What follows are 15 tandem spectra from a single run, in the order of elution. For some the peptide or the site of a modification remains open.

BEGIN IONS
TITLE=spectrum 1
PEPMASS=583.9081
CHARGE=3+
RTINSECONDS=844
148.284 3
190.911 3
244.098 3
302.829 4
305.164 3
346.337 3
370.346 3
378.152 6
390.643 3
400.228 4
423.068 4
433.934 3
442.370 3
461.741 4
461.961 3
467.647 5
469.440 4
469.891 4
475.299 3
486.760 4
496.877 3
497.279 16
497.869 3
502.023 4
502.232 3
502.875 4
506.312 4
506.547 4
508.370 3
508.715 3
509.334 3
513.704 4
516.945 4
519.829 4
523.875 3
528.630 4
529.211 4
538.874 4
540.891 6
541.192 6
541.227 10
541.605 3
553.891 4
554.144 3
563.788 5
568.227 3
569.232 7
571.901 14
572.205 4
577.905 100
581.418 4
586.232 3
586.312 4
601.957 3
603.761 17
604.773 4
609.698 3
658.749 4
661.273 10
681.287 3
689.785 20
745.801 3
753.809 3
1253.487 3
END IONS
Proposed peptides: {"ENQGDETQGQQPPQR, carrying a calcium ion in place of two protons (+37.947 Da) at an undetermined site": "very low, 30%"}
Explained peaks: {"p-H2O^3": 577.91, "y12^2": 689.79, "y10^2": 603.76, "y4": 497.28, "y11^2": 661.27, "y14^3 13C": 541.23, "y14^3": 540.89, "y3": 400.23, "y13^3": 502.88, "y13^2": 753.81}

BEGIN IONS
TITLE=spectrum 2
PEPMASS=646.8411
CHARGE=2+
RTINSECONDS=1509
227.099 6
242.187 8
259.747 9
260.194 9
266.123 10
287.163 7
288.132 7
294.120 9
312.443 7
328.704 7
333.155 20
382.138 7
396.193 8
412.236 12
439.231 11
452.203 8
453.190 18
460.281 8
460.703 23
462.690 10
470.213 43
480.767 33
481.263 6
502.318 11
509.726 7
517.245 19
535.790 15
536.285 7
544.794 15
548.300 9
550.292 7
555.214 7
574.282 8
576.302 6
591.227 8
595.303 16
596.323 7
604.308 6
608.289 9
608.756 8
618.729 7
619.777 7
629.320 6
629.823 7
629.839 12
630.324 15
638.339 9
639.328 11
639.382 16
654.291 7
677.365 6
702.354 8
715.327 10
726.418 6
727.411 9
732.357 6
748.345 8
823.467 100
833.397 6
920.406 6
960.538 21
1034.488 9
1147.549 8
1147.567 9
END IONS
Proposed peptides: {"(+57.02)-FQHPSHELLK": "fairly high, 85%"}
PTMs: carbamidomethylation on the N-terminus
Molecular formula: C59H89N17O16
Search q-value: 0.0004
Explained peaks: {"y7": 823.47, "b3": 470.21, "y8^2": 480.77, "b7^2": 460.70, "y8": 960.54, "b2": 333.16, "b8^2": 517.25, "b3-NH3": 453.19, "y5": 639.38, "y9-H2O^2": 535.79, "y9^2": 544.79, "y7^2": 412.24, "y4": 502.32, "internal QH": 266.12, "y2": 260.19, "y2-H2O": 242.19, "b3-H2O": 452.20, "y9-NH3^2": 536.29, "b5": 654.29, "b7": 920.41, "y6": 726.42, "internal PSHELL": 677.37}

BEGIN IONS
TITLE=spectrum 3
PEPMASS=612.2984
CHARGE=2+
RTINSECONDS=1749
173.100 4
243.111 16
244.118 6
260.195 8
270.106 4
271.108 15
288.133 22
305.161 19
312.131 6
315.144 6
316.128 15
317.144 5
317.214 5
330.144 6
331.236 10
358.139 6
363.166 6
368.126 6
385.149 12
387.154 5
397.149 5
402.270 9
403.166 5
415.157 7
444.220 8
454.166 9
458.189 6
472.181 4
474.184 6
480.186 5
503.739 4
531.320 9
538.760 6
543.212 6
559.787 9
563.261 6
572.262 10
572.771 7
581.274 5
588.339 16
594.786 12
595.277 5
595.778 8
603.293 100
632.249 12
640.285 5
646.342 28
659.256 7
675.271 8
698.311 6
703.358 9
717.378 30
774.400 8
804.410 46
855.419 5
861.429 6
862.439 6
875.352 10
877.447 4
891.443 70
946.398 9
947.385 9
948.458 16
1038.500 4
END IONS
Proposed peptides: {"(+57.02)-QFSSADEAALK": "medium, 75%"}
Explained peaks: {"p-H2O^2": 603.29, "y9": 891.44, "y8": 804.41, "y7": 717.38, "y6": 646.34, "a2": 305.16, "b2-NH3": 316.13, "y3": 331.24, "b8-H2O": 875.35, "y5": 531.32, "b9-H2O": 946.40, "y4": 402.27, "b9-NH3": 947.39, "b6-H2O": 675.27, "y2": 260.20, "b2-H2O": 315.14, "internal ADEA": 387.15, "b3-NH3": 403.17, "y10": 1038.50}

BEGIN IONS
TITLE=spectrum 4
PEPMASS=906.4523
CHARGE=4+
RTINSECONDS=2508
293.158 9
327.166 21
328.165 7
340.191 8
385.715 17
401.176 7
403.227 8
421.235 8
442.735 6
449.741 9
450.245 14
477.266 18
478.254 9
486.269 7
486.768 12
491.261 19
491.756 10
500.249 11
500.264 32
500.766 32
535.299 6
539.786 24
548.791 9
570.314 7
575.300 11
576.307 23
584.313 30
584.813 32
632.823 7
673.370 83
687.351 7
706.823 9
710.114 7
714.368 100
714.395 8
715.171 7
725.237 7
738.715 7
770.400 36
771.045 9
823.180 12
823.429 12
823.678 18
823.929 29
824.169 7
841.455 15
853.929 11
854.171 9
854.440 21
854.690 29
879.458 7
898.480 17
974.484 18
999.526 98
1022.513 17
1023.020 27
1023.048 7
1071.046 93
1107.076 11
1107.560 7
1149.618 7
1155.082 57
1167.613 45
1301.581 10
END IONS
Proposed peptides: {"LEFWTQQSVTVPQELEMVRDHLN(+0.98)AFLEFSK": "very low, 30%"}
Explained peaks: {"y6": 770.40, "y14^2": 854.44, "y6^2": 385.72, "y7": 841.46, "y7-H2O": 823.43}

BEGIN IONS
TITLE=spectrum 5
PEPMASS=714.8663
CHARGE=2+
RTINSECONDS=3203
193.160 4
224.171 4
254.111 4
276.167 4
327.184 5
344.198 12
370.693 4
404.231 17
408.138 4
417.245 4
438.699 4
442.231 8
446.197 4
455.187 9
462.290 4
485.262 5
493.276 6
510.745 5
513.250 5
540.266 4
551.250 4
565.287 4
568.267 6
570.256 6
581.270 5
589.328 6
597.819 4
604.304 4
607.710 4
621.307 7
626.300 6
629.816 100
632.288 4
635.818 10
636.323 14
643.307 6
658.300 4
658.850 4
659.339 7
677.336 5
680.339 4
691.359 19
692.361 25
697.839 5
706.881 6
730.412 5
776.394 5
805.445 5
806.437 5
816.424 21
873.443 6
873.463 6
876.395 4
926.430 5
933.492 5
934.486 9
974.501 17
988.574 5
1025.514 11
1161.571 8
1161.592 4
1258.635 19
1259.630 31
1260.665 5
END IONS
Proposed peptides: {"(+57.02)-LPGGNEIGMVAWK": "fairly high, 90%"}
PTMs: carbamidomethylation on the N-terminus
Molecular formula: C64H101N17O18S
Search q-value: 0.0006
Organism: Homo sapiens
Explained peaks: {"y12^2": 629.82, "y12": 1258.64, "y6": 691.36, "y3": 404.23, "b10": 1025.51, "internal PGGNE": 455.19, "y11": 1161.57, "y12-NH3^2": 621.31, "y8": 933.49, "b9": 926.43}

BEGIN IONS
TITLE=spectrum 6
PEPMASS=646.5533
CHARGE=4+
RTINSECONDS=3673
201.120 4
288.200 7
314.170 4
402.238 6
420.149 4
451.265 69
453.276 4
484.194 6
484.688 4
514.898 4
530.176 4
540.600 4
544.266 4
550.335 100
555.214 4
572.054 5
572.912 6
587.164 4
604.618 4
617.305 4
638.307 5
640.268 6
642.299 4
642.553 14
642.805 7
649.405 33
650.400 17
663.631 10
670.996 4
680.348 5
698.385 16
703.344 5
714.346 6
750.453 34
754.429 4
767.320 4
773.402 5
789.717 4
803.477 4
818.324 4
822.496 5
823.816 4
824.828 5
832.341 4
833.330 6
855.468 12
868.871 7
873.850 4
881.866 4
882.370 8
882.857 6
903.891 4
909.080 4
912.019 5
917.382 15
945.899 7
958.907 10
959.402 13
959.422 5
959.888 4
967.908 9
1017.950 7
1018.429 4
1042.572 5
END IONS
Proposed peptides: {"SENLGQGDKPDYFSSVATVVYLR and a calcium ion in place of two protons (+37.947 Da), position not fixed by the fragments": "low, 40%"}
Explained peaks: {"y4": 550.34, "y3": 451.27, "y6": 750.45, "y5": 649.41, "b17^2": 917.38, "b18-NH3^2": 959.40, "b18-H2O^2": 958.91, "b18^2": 967.91, "y2": 288.20, "y7-H2O^2": 402.24, "b9^2": 484.19, "p-NH3^4": 642.30, "y7-H2O": 803.48, "b15^2": 832.34, "b15-NH3^2": 823.82, "b16^2": 881.87}

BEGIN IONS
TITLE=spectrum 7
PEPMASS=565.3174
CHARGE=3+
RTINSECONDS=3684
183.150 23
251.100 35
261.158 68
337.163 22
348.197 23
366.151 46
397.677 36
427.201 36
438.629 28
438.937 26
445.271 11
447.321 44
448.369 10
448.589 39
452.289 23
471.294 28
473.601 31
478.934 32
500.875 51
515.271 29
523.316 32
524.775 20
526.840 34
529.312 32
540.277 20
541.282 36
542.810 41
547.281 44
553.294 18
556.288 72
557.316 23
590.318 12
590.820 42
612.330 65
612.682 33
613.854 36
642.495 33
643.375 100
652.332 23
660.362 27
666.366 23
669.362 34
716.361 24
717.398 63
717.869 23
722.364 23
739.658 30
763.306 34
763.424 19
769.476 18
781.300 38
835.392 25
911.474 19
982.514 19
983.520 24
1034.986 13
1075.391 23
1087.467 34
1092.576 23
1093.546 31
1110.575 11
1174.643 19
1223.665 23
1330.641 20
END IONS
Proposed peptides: not identified

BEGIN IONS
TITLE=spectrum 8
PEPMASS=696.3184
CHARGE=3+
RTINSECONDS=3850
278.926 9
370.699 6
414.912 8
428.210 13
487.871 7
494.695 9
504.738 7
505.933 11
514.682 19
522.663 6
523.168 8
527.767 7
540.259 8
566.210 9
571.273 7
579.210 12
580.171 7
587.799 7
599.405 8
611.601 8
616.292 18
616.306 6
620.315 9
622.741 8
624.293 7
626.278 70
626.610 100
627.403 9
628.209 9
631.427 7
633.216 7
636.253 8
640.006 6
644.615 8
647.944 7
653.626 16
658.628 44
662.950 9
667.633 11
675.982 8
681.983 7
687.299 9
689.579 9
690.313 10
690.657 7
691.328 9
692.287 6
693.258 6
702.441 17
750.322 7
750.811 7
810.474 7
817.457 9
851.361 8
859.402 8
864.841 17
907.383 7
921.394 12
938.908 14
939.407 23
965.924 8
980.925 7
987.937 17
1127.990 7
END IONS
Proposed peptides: {"IPHFGYC(+57.02)DEIDLTELVK + a calcium ion in place of two protons (+37.947 Da) (site open)": "low, 40%"}
Explained peaks: {"y16^3": 658.63, "y15^2 13C": 939.41, "b8^2": 514.68, "y6": 702.44, "b14^2": 864.84, "y15^2": 938.91, "b9^2": 579.21, "b15^2": 921.39, "p-H2O^3": 690.31, "y7": 817.46, "p-NH3^3": 690.66, "b11^2": 693.26}

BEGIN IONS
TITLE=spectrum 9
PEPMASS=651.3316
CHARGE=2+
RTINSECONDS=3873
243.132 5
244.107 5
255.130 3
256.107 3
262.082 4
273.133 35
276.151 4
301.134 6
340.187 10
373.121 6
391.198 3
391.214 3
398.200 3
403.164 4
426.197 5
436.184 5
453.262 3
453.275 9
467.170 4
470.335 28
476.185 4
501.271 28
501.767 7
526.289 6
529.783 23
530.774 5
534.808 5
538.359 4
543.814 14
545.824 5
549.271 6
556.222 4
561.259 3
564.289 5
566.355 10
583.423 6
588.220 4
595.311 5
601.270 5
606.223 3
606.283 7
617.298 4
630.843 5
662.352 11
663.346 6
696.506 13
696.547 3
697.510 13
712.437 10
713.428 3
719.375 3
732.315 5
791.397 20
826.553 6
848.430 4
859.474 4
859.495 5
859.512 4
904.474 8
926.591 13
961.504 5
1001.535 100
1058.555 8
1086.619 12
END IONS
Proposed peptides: {"(+57.02)-GWPLELIC(+57.02)EK": "low, 40%"}
Explained peaks: {"y8": 1001.54, "a2": 273.13, "y8^2": 501.27, "y6": 791.40, "y5": 662.35, "internal PLE": 340.19, "internal PLELI": 566.36, "y7": 904.47, "y4": 549.27, "b2": 301.13, "y3": 436.18, "internal IC(+57.02)E": 403.16, "y2": 276.15}

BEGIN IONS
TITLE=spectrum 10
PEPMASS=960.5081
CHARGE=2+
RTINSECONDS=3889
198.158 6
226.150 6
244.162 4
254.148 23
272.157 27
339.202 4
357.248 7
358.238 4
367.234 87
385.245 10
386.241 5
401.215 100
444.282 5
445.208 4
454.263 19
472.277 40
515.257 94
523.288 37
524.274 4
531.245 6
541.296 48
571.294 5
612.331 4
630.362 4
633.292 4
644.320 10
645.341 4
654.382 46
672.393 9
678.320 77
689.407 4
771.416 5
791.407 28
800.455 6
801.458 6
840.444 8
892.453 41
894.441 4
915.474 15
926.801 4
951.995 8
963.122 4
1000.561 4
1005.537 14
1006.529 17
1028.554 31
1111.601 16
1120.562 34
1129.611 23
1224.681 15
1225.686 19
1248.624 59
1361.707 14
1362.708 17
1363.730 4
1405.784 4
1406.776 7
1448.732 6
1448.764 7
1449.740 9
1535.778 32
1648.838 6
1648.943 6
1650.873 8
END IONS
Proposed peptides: {"(+57.02)-ITISSLQDLTLYNPER": "medium, 70%"}
Explained peaks: {"y3": 401.22, "y4": 515.26, "b3-H2O": 367.23, "y5": 678.32, "y10": 1248.62, "b5-H2O": 541.30, "b6-H2O": 654.38, "y7": 892.45, "b4": 472.28, "y9": 1120.56, "y13": 1535.78, "b9": 1028.55, "y6": 791.41, "b2-H2O": 254.15, "b10": 1129.61, "b11-H2O 13C": 1225.69, "b4-H2O": 454.26, "y11 13C": 1362.71, "b10-H2O": 1111.60, "b8": 915.47, "b11-H2O": 1224.68, "y8": 1005.54, "y11": 1361.71, "b3": 385.25, "b6": 672.39, "y12 13C": 1449.74, "p-NH3^2": 952.00, "a3": 357.25, "b7": 800.46, "b7 13C": 801.46, "y12": 1448.73, "a4": 444.28, "a9": 1000.56, "a2": 244.16}

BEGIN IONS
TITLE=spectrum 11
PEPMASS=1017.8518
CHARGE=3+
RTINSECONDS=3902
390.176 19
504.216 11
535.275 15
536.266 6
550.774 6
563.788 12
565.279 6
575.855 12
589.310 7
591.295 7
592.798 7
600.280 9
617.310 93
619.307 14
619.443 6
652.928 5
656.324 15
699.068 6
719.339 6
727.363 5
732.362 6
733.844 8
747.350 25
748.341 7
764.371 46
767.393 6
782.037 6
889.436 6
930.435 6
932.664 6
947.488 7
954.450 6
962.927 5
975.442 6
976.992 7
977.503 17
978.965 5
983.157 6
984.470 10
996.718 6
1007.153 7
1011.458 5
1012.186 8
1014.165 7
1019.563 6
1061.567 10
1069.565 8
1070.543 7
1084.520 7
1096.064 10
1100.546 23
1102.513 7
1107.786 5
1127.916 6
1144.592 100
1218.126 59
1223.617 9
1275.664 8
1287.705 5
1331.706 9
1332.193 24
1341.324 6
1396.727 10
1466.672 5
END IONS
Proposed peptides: {"NFQNIFPPSATLH(+57.02)LSNIPPSVSEEDLK": "very low, 30%"}
Explained peaks: {"y21^2": 1144.59, "b5": 617.31, "y22^2": 1218.13, "b6": 764.37, "b6-NH3": 747.35, "y10": 1100.55, "b3": 390.18, "b4": 504.22, "y20^2": 1096.06, "b5-NH3": 600.28, "y24^2": 1331.71, "p-NH3^3": 1012.19, "a5": 589.31, "y10^2": 550.77}

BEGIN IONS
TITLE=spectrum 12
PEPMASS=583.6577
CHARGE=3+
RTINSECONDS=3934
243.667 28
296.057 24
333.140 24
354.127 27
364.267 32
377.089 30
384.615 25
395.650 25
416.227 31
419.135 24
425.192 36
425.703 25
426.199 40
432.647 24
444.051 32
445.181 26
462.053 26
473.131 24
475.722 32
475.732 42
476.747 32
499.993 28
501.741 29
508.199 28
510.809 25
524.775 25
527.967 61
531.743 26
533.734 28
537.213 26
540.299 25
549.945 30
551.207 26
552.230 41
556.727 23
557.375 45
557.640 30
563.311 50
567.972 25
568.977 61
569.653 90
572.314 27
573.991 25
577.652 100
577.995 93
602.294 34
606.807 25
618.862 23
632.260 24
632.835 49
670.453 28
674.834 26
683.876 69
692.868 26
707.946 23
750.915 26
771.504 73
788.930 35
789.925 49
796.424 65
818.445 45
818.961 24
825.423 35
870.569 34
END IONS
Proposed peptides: {"IGNVEISQVTIVGIIR with a calcium ion in place of two protons (+37.947 Da) (unlocalised)": "low, 40%"}
Explained peaks: {"p-H2O^3": 577.65, "y7": 771.50, "y14^2": 789.93, "y5": 557.38, "y15^2": 818.45, "y8": 870.57, "y6": 670.45, "b5": 551.21}

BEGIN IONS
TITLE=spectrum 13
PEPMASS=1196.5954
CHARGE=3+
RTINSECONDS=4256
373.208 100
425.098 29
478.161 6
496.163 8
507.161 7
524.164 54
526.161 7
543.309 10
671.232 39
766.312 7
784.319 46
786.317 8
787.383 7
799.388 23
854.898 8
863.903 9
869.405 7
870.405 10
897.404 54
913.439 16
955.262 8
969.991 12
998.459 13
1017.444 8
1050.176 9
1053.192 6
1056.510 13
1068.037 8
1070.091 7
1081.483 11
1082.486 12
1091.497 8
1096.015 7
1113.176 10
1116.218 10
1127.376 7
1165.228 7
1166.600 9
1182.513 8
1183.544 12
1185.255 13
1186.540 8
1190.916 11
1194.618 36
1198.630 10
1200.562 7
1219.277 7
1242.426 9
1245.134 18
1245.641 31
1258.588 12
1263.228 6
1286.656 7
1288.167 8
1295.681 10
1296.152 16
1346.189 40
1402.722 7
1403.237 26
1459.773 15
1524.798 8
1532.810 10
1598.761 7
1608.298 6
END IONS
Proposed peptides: {"C(+47.98)SEGVFLLTTTPRPVIVEPLEQLDDEDGLPEK": "fairly high, 85%"}
PTMs: trioxidation on C1
Molecular formula: C156H251N37O57S
Organism: Homo sapiens
Explained peaks: {"y3": 373.21, "b8": 897.40, "b5": 524.16, "b7": 784.32, "y24^2": 1346.19, "b6": 671.23, "y21^2": 1194.62, "y22^2 13C": 1245.64, "b4": 425.10, "y14^2": 799.39, "y22^2": 1245.13, "y16^2": 913.44, "b9": 998.46, "b10-H2O 13C": 1082.49, "y11": 1258.59, "y17^2": 969.99, "p-NH3^3": 1190.92, "b10-H2O": 1081.48, "y5": 543.31, "y23^2": 1295.68, "y27^2": 1532.81, "y15^2": 863.90, "y9": 1017.44, "y19^2": 1068.04, "b11-H2O": 1182.51, "y15-H2O^2": 854.90, "b11": 1200.56, "b7-H2O": 766.31, "y7": 787.38, "y23-H2O^2": 1286.66, "a8": 869.41, "y25^2": 1402.72, "b29^2": 1608.30}

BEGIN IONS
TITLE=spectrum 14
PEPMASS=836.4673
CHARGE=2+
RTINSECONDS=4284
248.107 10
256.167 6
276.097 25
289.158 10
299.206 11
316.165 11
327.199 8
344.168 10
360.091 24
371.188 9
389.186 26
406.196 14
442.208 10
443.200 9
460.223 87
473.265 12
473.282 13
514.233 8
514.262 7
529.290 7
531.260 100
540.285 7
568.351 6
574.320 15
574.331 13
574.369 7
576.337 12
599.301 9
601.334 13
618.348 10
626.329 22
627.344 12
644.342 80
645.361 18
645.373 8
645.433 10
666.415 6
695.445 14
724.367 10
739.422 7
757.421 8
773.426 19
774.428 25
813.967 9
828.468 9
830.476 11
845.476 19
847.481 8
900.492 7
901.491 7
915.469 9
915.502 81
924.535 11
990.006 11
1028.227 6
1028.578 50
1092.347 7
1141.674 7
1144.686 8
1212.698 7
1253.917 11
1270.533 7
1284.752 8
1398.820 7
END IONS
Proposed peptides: {"(+57.02)-SMLAALIAAQATALNR": "medium, 65%", "SM(+57.02)LAALIAAQATALNR": "very low, 5%"}
Too few site-determining ions to place the modification firmly.
Explained peaks (top candidate): {"b5": 531.26, "b4": 460.22, "y9": 915.50, "b6": 644.34, "y10": 1028.58, "b3": 389.19, "b2": 276.10, "b6-H2O": 626.33, "y7": 773.43, "y4": 473.28, "y5": 574.33, "b4-H2O": 442.21, "y2": 289.16, "a2": 248.11, "b8": 828.47, "y6": 645.37, "b7": 757.42, "b7-H2O": 739.42, "y11": 1141.67, "y12": 1212.70, "internal LAA": 256.17}

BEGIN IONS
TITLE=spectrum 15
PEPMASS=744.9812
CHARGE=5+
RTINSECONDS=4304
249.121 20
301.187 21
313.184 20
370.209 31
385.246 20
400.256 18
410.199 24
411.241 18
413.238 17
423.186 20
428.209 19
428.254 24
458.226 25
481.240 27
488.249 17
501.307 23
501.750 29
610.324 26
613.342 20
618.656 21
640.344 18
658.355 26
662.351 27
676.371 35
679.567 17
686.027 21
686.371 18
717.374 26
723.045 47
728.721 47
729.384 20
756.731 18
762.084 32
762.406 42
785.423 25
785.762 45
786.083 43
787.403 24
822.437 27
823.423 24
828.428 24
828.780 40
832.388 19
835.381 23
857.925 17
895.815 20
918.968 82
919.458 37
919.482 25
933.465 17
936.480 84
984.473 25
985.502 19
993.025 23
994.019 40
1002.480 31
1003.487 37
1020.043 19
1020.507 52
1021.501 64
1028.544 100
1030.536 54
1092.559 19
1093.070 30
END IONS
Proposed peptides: unassigned

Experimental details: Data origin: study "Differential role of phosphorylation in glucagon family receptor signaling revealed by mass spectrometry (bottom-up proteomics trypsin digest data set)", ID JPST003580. Sample source (organism): Homo sapiens. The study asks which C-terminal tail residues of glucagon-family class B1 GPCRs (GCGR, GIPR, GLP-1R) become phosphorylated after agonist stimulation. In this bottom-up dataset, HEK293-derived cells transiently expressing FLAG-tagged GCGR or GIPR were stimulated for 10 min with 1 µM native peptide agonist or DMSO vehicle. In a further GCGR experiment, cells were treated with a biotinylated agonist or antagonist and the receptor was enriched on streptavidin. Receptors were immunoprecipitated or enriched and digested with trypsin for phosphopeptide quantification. Sample conditions: strain: FreeStyle 293-F; material: cells; treatment: biotinylated GCGR antagonist; dose: 1 µM; time: 10 min. The digest was prepared with trypsin.